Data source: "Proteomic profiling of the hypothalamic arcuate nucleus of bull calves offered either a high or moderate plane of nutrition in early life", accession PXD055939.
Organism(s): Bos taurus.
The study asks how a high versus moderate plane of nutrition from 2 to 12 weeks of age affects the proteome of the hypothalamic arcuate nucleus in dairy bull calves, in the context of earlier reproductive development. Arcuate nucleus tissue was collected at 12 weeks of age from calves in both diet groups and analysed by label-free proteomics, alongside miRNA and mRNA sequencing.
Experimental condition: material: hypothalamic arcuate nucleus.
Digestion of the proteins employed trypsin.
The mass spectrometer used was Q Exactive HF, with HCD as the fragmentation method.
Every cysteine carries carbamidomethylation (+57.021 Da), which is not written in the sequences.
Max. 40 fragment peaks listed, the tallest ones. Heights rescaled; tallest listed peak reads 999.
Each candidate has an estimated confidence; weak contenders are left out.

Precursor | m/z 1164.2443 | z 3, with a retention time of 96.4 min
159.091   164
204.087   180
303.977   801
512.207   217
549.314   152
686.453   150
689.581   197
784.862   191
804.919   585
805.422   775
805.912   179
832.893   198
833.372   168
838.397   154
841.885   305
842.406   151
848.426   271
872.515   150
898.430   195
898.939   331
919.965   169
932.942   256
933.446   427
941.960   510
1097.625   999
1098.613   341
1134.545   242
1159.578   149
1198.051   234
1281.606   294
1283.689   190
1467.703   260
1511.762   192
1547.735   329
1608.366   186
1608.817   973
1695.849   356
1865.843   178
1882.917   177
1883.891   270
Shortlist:
  FNGGGHINHSIFWTNLSPNGGGEPQGELLEAIK, probability 90%
Elemental formula: C156H232N44O48
Theoretical neutral mass: 3489.7066 Da
Explained intensity: 73%
Bond coverage: 12 of 32
Protein: Superoxide dismutase [Mn], mitochondrial (SOD2, P41976)
Residues the ladder does not order: F1-I11, N19-G21, G22-E23, P24-Q25, G26-E27, L28-K33
Annotation:
159.091 W immonium
512.207 int(PNGGGE)
549.314 y10++
686.453 y6
784.862 b14++
804.919 y16++
805.422 y16++ 13C
832.893 b15-H2O++
833.372 b15-NH3++
841.885 b15++
848.426 y17++
872.515 y8
898.430 b16++
898.939 b16++ 13C
932.942 b17-H2O++
933.446 b17-NH3++
941.960 b17++
1097.625 y10
1134.545 b11
1281.606 b12
1283.689 y12
1467.703 b13
1511.762 y15
1608.817 y16
1695.849 y17
1865.843 b17-NH3
1882.917 b17